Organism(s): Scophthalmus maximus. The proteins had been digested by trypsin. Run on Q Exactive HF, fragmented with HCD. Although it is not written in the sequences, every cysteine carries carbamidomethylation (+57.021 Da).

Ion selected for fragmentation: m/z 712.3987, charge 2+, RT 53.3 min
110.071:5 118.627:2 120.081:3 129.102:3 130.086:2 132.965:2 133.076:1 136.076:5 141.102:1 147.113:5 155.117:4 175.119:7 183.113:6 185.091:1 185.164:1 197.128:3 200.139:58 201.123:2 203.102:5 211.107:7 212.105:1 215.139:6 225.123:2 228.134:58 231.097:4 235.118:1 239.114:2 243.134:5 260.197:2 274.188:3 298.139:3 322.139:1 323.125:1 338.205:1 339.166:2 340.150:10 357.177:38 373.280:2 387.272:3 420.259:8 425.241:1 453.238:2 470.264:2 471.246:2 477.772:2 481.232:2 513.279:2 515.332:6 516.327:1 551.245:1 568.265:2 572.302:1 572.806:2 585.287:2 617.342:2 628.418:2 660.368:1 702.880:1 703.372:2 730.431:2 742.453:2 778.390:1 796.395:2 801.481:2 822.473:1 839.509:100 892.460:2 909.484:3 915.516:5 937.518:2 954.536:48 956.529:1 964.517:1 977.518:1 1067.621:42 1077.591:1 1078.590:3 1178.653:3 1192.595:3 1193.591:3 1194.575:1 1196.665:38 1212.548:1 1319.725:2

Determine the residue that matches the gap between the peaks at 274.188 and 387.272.
Measured gap 113.084 versus residue mass 113.084: a match to leucine or isoleucine (L/I).

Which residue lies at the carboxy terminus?
It is arginine (R).

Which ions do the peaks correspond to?
175.12  y1
200.14  a2
211.11  b2-NH3
212.11  int(PN)
215.14  int(LE-CO)
225.12  int(LE-H2O)
228.13  b2
243.13  int(LE)
274.19  y2
339.17  b3-H2O
340.15  b3-NH3
357.18  b3
387.27  y3
420.26  y7 2+
453.24  b4-NH3
470.26  b4
471.25  int(LEID)
477.77  y8 2+
515.33  y4
568.27  b5-NH3
585.29  b5
628.42  y5
742.45  y6
839.51  y7
937.52  y8-NH3
954.54  y8
1067.62  y9
1178.65  y10-H2O
1196.67  y10

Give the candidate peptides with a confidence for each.
NLEIDPNIQIVR - secure, 99%

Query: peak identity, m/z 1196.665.
For m/z 1196.665, the assignment is y10: the last 10 residues (EIDPNIQIVR), charge 1+.

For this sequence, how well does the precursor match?
The theoretical value, m/z 712.3988, yields a relative error of -0.2 ppm.